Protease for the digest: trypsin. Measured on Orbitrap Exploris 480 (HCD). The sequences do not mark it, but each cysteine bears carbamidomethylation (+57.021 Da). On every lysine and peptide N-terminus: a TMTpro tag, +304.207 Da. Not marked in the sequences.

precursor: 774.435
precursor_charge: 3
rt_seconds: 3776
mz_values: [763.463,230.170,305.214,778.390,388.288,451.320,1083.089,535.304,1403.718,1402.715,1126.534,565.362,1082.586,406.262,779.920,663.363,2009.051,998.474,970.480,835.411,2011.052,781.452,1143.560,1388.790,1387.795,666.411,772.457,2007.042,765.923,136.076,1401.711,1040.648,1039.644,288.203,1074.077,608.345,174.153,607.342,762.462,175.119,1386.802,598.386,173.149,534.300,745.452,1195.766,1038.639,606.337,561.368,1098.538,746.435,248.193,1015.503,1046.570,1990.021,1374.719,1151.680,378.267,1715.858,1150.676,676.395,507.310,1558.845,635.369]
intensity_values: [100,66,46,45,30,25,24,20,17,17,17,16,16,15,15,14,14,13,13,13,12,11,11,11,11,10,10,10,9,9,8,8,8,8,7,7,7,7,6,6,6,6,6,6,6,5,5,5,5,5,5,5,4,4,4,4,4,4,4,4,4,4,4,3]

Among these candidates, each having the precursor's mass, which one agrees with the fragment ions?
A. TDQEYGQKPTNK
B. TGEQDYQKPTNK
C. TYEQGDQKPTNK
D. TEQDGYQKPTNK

D. b and y ions with a match: 13 for A, 12 for B, 11 for C and 16 for D.

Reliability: confident
Matched peaks: 136.076 imm(Y), 305.214 whole tag, 378.267 a1, 406.262 b1, 451.320 y1, 507.310 a2, 535.304 b2, 561.368 int(QK), 565.362 y2, 598.386 y5(2+), 635.369 a3, 663.363 b3, 666.411 y3, 745.452 y4-H2O, 746.435 y4-NH3, 763.463 y4, 772.457 y8(2+), 778.390 b4, 779.920 b8(2+), 781.452 int(GYQK), 835.411 b5, 970.480 a6, 998.474 b6, 1098.538 a7, 1126.534 b7, 1195.766 y5, 1558.845 b8